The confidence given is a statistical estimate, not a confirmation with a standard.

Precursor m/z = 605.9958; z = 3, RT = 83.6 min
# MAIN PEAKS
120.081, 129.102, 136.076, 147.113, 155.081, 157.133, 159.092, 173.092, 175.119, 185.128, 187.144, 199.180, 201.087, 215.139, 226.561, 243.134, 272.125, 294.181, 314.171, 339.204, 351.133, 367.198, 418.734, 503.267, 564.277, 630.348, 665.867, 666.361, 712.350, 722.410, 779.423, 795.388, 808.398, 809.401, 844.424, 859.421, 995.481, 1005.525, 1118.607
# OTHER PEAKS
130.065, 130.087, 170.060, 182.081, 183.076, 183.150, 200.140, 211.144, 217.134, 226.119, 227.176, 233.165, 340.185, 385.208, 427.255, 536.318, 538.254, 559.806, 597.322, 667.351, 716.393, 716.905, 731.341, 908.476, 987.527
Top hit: EAALAELLPLQ[Deamidated]KEDFK
P(correct): 0.99
Elemental formula: C83H134N18O27
Theoretical neutral mass: 1814.9666 Da
Share of listed intensity explained: 41%
Bond coverage: 10 of 15
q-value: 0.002
From protein: Pyruvate, phosphate dikinase (Ferpe_0884, H9UBV4)
Location: 594-609
Species: Fervidobacterium pennivorans
Stretches of unproven order: E1-A2, A5-L7, Q11-K12, E13-D14
Ions assigned: 120.081 imm. F, 129.102 y1-H2O, 130.087 y1-NH3, 147.113 y1, 173.092 a2, 183.076 b2-H2O, 201.087 b2, 272.125 b3, 294.181 y2, 314.171 LAE internal, 340.185 PLQ[Deamidated] internal, 367.198 b4-H2O, 385.208 b4, 427.255 LAEL internal, 503.267 y8^2, 538.254 y4, 559.806 y9^2, 597.322 PLQ[Deamidated]KE internal, 712.350 PLQ[Deamidated]KED internal, 716.393 y12^2, 795.388 y6, 908.476 y7, 1005.525 y8, 1118.607 y9

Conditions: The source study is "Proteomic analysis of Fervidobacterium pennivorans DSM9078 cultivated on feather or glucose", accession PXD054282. Sample from Fervidobacterium pennivorans DSM 9078. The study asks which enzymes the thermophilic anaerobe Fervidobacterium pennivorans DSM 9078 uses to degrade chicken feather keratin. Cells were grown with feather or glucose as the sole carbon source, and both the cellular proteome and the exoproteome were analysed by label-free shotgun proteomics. Recorded for this sample: strain: DSM 9078; genome: CP003260. Proteolysis was carried out with trypsin. The instrument used was Orbitrap Exploris 480.